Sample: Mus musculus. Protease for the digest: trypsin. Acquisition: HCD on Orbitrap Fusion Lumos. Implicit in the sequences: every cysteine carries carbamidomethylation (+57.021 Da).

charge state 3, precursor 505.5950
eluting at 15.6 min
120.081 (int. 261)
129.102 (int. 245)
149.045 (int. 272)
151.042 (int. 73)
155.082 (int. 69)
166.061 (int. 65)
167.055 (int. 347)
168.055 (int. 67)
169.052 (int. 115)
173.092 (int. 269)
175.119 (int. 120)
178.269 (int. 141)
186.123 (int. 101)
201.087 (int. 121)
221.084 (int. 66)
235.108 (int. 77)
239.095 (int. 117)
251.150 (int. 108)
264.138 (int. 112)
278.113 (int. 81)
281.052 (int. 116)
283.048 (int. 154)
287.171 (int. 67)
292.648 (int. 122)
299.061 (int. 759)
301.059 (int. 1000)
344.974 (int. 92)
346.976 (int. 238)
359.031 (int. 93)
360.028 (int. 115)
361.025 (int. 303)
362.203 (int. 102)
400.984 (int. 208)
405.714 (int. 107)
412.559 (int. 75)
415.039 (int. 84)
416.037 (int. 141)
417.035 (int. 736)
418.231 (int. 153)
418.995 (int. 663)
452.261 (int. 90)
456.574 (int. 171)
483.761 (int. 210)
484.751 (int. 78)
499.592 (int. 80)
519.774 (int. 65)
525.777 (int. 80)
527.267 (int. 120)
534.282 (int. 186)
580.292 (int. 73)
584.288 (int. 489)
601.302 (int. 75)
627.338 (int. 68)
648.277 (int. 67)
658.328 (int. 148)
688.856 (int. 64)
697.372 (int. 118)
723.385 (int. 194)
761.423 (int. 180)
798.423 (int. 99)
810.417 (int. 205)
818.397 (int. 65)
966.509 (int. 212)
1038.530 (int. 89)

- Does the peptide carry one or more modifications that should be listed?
  Nope.

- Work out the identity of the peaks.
  y(1): 175.119
y(4): 527.267
y(4)^2: 264.138
y(5): 584.288
y(5)^2: 292.648
y(6): 697.372
y(7): 798.423
y(9): 966.509
y(9)^2: 483.761
y(10)^2: 534.282
y(12)^3: 418.231
y(13)^3: 456.574
b(8): 818.397
a(2): 235.108
prec-18^3: 499.592
internal-GKT: 287.171
imm(F): 120.081

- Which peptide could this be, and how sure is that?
  FDGKTPATLGHNTR - 99%